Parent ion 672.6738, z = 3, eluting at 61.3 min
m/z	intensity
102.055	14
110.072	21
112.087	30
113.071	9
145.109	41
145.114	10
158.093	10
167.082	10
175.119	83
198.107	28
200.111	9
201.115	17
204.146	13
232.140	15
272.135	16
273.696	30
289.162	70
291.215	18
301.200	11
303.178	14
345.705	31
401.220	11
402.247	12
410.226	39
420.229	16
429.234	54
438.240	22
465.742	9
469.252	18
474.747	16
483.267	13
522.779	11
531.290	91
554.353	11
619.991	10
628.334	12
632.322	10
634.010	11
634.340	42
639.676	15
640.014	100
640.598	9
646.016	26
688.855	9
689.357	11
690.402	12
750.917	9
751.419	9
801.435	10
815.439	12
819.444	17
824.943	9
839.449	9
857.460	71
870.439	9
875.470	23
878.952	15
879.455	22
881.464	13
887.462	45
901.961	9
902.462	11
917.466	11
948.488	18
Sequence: (+144.10)-RLAS(+79.97)TSDIEEK(+144.10)ENR [55%]; or (+144.10)-RLAST(+79.97)SDIEEK(+144.10)ENR [35%]; or (+144.10)-RLASTS(+79.97)DIEEK(+144.10)ENR [5%]
Species: Mus musculus | Precursor neutral mass: 2015.000 Da
Peak assignments, taking the likeliest candidate: 102.055 is immonium E, 112.087 is immonium R-NH3, 145.109 is tag ion, 158.093 is y1-NH3, 175.119 is y1, 272.135 is y2-NH3, 289.162 is y2, 345.705 is y4²⁺, 401.220 is y5-H2O²⁺, 402.247 is EK(+144.10) internal, 410.226 is y5²⁺, 429.234 is b7-H3PO4²⁺, 465.742 is y6-H2O²⁺, 474.747 is y6²⁺, 522.779 is y7-NH3²⁺, 531.290 is y7²⁺, 554.353 is b4-H3PO4, 632.322 is y9²⁺, 640.014 is precursor-H3PO4³⁺, 690.402 is y4, 750.917 is b11-H3PO4²⁺, 751.419 is b11-H3PO4²⁺+i, 801.435 is y5-H2O, 815.439 is b12-H3PO4²⁺, 819.444 is y5, 857.460 is b7-H3PO4, 948.488 is y6

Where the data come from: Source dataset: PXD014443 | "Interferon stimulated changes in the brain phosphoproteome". Species: Mus musculus. Digested with trypsin. The spectra were recorded on Q Exactive.